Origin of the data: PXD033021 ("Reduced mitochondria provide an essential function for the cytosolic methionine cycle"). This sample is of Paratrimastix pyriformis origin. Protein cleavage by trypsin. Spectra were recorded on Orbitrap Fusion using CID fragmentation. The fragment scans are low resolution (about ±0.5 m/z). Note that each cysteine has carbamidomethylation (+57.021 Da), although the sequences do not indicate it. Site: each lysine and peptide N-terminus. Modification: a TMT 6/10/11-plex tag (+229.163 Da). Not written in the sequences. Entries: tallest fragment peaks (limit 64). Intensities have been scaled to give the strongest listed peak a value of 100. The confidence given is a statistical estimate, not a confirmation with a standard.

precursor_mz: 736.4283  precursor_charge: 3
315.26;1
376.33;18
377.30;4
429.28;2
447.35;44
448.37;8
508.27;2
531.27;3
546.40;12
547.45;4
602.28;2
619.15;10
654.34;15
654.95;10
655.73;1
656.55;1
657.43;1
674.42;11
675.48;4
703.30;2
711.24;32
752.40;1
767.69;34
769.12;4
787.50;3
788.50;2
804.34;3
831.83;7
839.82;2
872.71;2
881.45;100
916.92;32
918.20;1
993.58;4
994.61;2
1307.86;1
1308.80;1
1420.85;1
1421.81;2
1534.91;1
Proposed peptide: FMPFQINEALLQVAK (0.99)
Error: +1.9 ppm; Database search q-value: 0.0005; Organism: Paratrimastix pyriformis; Precursor neutral mass: 2206.263 Da; Order not fixed by the main ion series: P3-F4, Q5-I6, N7-E8
Ion assignments:
315.26;1 "?"
376.33;18 "y1"
377.30;4 "b1"
429.28;2 "?"
447.35;44 "y2"
448.37;8 "y2 isotope"
508.27;2 "b2"
531.27;3 "?"
546.40;12 "y3"
547.45;4 "y3 isotope"
602.28;2 "?"
619.15;10 "b8^2+"
654.34;15 "b9^2+"
654.95;10 "?"
655.73;1 "?"
656.55;1 "?"
657.43;1 "?"
674.42;11 "y4"
675.48;4 "y4 isotope"
703.30;2 "?"
711.24;32 "b10^2+"
752.40;1 "b4"
767.69;34 "b11^2+"
769.12;4 "?"
787.50;3 "y5"
788.50;2 "y5 isotope"
804.34;3 "?"
831.83;7 "?"
839.82;2 "?"
872.71;2 "?"
881.45;100 "b13^2+"
916.92;32 "b14^2+"
918.20;1 "?"
993.58;4 "b6"
994.61;2 "b6 isotope"
1307.86;1 "?"
1308.80;1 "?"
1420.85;1 "b10"
1421.81;2 "?"
1534.91;1 "?"